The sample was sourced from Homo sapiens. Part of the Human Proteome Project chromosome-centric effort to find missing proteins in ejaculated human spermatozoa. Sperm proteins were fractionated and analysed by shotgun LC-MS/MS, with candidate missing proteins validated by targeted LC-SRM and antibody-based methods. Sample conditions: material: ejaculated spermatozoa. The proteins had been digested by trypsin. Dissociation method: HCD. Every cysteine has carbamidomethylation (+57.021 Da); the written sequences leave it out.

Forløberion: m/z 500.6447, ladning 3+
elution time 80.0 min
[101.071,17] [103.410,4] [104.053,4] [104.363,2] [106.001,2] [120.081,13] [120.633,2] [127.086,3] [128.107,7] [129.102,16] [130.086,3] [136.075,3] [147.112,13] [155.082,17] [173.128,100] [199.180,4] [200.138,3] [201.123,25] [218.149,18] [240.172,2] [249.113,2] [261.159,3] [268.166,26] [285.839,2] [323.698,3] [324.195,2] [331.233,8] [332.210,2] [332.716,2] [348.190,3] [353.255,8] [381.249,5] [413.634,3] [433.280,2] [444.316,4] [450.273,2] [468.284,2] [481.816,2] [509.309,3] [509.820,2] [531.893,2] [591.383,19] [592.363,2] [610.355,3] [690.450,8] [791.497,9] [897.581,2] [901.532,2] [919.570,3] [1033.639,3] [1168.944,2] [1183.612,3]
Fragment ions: 101.071: Q immonium; 120.081: F immonium; 127.086: int PG-CO; 129.102: y1-H2O+; 130.086: y1-NH3+; 147.112: y1+; 155.082: int PG; 173.128: a2+; 200.138: y2-H2O+; 201.123: b2+; 218.149: y2+; 261.159: int FL; 268.166: int PGL; 331.233: y3+; 348.190: int TVF; 381.249: int PGLL; 444.316: y4+; 450.273: b5-H2O+; 468.284: b5+; 509.309: int PGLLQ; 591.383: y5+; 610.355: int PGLLQT; 690.450: y6+; 791.497: y7+
Candidates: {"TVPGLLQTVFLIAK": 0.99}
Calculated monoisotopic mass: 1498.9123 Da; Precursor mass error: -0.0 ppm; Matched intensity: 80%; Protein: Tetratricopeptide repeat protein 21B (TTC21B, Q7Z4L5); Taxon: Homo sapiens; Precursor neutral mass: 1498.912 Da; Stretches of unproven order: T1-V2, P3-L5, L6-Q7